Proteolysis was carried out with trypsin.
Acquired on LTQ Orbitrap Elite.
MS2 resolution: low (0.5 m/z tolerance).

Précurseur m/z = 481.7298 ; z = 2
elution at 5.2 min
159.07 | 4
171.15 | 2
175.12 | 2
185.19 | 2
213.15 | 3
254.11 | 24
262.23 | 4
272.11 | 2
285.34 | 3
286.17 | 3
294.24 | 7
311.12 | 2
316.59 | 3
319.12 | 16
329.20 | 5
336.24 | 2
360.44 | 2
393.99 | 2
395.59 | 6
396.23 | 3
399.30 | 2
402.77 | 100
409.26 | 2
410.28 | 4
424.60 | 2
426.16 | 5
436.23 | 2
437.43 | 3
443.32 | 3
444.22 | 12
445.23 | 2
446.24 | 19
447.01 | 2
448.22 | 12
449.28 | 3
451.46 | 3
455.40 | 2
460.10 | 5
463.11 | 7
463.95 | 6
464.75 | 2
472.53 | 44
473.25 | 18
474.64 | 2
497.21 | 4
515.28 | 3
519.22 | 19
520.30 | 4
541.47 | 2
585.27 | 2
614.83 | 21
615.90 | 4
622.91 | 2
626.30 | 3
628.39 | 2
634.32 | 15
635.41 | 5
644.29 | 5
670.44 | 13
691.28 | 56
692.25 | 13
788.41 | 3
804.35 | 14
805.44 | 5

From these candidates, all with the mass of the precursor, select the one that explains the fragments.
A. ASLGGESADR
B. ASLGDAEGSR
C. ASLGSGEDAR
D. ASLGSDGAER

ASLGDAEGSR, candidate B.

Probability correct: 99%
Identified fragments:
mz,ion
159.07,b2
175.12,y1
254.11,b3-H2O
262.23,y2
272.11,b3
311.12,b4-H2O
319.12,y3
329.20,b4
402.77,y8++
426.16,b5-H2O
444.22,b5
445.23,b5 isotope
446.24,y9++
448.22,y4
449.28,y4 isotope
472.53,precursor-H2O++
497.21,b6-H2O
515.28,b6
519.22,y5
520.30,y5 isotope
626.30,b7-H2O
634.32,y6
635.41,y6 isotope
644.29,b7
691.28,y7
692.25,y7 isotope
788.41,b9
804.35,y8
805.44,y8 isotope